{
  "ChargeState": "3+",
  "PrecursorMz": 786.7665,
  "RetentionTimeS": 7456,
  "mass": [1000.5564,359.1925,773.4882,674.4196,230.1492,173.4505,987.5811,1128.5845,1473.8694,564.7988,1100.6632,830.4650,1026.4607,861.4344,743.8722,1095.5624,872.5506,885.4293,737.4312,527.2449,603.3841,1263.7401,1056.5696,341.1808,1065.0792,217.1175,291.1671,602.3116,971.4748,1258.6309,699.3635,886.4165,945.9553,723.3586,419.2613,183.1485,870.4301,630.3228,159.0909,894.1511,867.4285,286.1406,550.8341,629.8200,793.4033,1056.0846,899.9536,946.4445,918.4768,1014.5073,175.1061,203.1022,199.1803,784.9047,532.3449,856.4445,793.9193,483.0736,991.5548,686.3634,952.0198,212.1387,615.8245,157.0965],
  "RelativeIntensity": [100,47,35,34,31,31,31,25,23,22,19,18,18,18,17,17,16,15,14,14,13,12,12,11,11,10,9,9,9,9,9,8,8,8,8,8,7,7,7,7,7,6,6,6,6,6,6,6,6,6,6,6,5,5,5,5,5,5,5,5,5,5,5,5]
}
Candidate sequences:
  TKEPGSVGEPLYLDVVAALKGSK, 99%
Mods: none | Calculated mass: 2357.2842 Da | Precursor mass error: -2.8 ppm | Cleavages seen: 15 of 22 | Taxon: Enterocloster hominis | Measured neutral mass: 2357.278 Da | Residues whose order the peaks leave open: T1-K2, G5-V7, G8-E9, P10-L11, G21-K23
Annotated peaks: 157.0965 (int(VG)), 212.1387 (b2-H2O), 217.1175 (y2-NH3), 230.1492 (b2), 286.1406 (int(VGE)), 291.1671 (y3), 341.1808 (b3-H2O), 359.1925 (b3), 419.2613 (y4), 527.2449 (int(PGSVGE)), 532.3449 (y5), 550.8341 (y11++), 603.3841 (y6), 629.8200 (b12++), 630.3228 (b12++ 13C), 674.4196 (y7), 686.3634 (b13++), 699.3635 (b7), 737.4312 (y14++), 743.8722 (b14++), 773.4882 (y8), 784.9047 (b15-NH3++), 793.4033 (b15++), 830.4650 (y16++), 867.4285 (b9-H2O), 872.5506 (y9), 885.4293 (b9), 952.0198 (y19++), 987.5811 (y10), 991.5548 (y20-H2O++), 1000.5564 (y20++), 1056.0846 (y21-H2O++), 1056.5696 (y21-NH3++), 1065.0792 (y21++), 1095.5624 (b11), 1100.6632 (y11), 1258.6309 (b12), 1263.7401 (y12), 1473.8694 (y14)

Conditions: Recorded for this sample: material: cell lysate; treatment: vehicle (DMSO); time: 4 h. Digestion enzyme: trypsin. Acquisition was done on Orbitrap Fusion.